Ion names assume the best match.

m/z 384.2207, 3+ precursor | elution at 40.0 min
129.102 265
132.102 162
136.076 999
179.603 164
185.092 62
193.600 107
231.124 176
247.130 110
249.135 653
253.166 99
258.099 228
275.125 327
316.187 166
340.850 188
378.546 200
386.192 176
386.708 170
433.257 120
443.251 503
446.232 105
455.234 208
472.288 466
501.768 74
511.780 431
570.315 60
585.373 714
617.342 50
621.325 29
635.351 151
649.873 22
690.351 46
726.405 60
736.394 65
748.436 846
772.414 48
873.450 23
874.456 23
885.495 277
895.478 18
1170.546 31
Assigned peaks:
| m/z | ion |
|---|---|
| 132.102 | y1+ +L |
| 316.187 | y3+ +PS |
| 472.288 | y4+ +R |
| 585.373 | y5+ +L |
| 748.436 | y6+ +Y |
| 885.495 | y7+ +H |
| 443.251 | y7++ |
| 511.780 | y8++ +H |
| 249.135 | b2-NH3+ |
| 386.192 | b3-NH3+ |
| 193.600 | b3-NH3++ |
| 501.768 | b8-NH3++ |
| 378.546 | precursor-NH3+++ |
| 185.092 | internal PS |
| 247.130 | internal HH-CO |
| 275.125 | internal HH |
| 433.257 | internal YLR |
| 570.315 | internal HYLR |
| 136.076 | imm Y |
Peptide candidates:
1) KHHYLRPSL | 99%
Formula: C53H83N17O12
Explained intensity: 75%
Bond coverage: 7 of 8
From protein: X-ray repair cross-complementing protein 6 (XRCC6, P12956)
Species: Homo sapiens
Neutral mass: 1149.640 Da
Termini: one end was not made by the enzyme

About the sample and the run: Sample: Homo sapiens. Sample details: strain: MDA-MB-231; material: cell lysate; extract: RNA pull-down with biotinylated antisense probe, on-bead tryptic digest. Proteolytic enzyme: trypsin. For these measurements the instrument was Orbitrap Exploris 480 and fragmentation was done by HCD.